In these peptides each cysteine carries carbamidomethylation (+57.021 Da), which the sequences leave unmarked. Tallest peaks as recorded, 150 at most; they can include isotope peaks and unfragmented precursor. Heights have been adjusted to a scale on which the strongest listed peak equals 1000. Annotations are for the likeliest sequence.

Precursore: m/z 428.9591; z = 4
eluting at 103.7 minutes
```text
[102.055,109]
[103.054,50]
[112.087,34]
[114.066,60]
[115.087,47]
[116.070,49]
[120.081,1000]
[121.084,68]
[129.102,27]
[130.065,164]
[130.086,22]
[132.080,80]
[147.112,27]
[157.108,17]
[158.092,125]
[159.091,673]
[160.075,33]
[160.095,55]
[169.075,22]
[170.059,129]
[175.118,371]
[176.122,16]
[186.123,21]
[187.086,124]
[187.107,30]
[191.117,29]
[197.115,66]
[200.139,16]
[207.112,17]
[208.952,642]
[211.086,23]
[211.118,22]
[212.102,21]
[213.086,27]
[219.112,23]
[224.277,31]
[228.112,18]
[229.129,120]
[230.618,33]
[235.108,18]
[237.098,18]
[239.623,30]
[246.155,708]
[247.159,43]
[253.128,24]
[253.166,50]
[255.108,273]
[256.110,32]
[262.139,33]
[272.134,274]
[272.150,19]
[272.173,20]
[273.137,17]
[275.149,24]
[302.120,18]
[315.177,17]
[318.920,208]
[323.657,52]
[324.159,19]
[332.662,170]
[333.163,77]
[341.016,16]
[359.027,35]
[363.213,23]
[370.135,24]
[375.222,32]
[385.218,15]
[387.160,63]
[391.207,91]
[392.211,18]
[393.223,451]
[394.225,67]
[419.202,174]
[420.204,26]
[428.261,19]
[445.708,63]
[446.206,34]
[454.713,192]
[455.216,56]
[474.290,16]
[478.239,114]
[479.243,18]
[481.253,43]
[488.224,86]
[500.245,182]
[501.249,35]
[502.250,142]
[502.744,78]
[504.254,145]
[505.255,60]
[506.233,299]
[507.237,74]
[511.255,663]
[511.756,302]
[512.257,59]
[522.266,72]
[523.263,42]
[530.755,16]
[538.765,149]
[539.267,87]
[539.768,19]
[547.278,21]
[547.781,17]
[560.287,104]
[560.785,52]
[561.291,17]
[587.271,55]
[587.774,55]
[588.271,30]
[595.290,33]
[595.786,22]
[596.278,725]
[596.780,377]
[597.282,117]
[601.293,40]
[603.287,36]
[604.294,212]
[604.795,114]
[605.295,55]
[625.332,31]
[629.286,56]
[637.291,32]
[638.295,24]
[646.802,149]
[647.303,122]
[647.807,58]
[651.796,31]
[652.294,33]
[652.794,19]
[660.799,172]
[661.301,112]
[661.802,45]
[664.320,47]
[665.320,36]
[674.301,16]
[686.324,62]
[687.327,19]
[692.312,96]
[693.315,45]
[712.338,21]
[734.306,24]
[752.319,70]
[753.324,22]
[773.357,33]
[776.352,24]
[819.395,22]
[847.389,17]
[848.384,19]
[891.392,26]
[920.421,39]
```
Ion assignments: y(1) +R (175.118); y(2) +A (246.155); y(3) +F (393.223); y(3)^2+ (197.115); y(4) +E (522.266); y(5) +D (637.291); y(6) +D (752.319); y(7)^2+ +R (454.713); y(8)^2+ +L (511.255); y(9)^2+ +W (604.294); b(2) +DR (272.134); b(3) +F (419.202); b(4) +S (506.233); b(5) +W (692.312); b(7)^2+ +LR (481.253); b(8)^2+ +D (538.765); b(9)^2+ +D (596.278); b(10)^2+ +E (660.799); y(1)-18 (157.108); y(1)-17 (158.092); y(2)-17 (229.129); y(4)-18 (504.254); y(6)-18 (734.306); y(7)-17 (891.392); y(7)-18^2+ (445.708); y(8)-18^2+ (502.250); y(8)-17^2+ (502.744); y(9)-18^2+ (595.290); y(11)-18^2+ (712.338); b(2)-17 (255.108); b(4)-18 (488.224); b(5)-18 (674.301); b(9)-18^2+ (587.271); b(10)-18^2+ (651.796); a(3) (391.207); a(4) (478.239); a(5) (664.320); int. FA-28 (191.117); int. FS-28 (207.112); int. FA (219.112); int. FS (235.108); int. LRD (385.218); int. RDD (387.160); int. LRDD (500.245); Imm-E (102.055); Imm-R-17 (112.087); Imm-F (120.081); Imm-W (159.091); Imm-F iso1 (121.084); Imm-W iso1 (160.095); y(1) iso1 (176.122); y(2) iso1 (247.159); b(2)-17 iso1 (256.110); b(2) iso1 (273.137); a(3) iso1 (392.211); y(3) iso1 (394.225); b(3) iso1 (420.204); y(7)-18^2+ iso1 (446.206); y(7)^2+ iso1 (455.216); a(4) iso1 (479.243); int. LRDD iso1 (501.249); y(4)-18 iso1 (505.255); b(4) iso1 (507.237); y(8)^2+ iso1 (511.756); y(8)^2+ iso2 (512.257); b(8)^2+ iso1 (539.267); b(8)^2+ iso2 (539.768); b(9)-18^2+ iso1 (587.774); b(9)-18^2+ iso2 (588.271); y(9)-18^2+ iso1 (595.786); b(9)^2+ iso1 (596.780); b(9)^2+ iso2 (597.282); y(9)^2+ iso1 (604.795); y(9)^2+ iso2 (605.295); y(5) iso1 (638.295); b(10)-18^2+ iso1 (652.294); b(10)-18^2+ iso2 (652.794); b(10)^2+ iso1 (661.301); b(10)^2+ iso2 (661.802); a(5) iso1 (665.320); b(5) iso1 (693.315); y(6) iso1 (753.324)
Interpretation: DRFSWLRDDEFAR
Confidence in the match: 99%
Other candidates: -
Elemental formula: C76H109N23O23
Backbone bonds with an ion: 11 of 12
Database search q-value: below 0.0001
Precursor neutral mass: 1711.807 Da
Order taken from the database: D1-R2

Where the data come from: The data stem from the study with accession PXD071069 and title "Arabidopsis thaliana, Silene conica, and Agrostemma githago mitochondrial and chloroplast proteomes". Experimental condition: organism: Arabidopsis thaliana; strain: Col-0; material: purified chloroplasts from rosette leaves; time: about 9 weeks after sowing; medium: potting mix, short day (10 h light); extract: PreOmics iST lysis, S-trap tryptic digest. Proteolytic enzyme: trypsin. Setup: Q Exactive HF, HCD.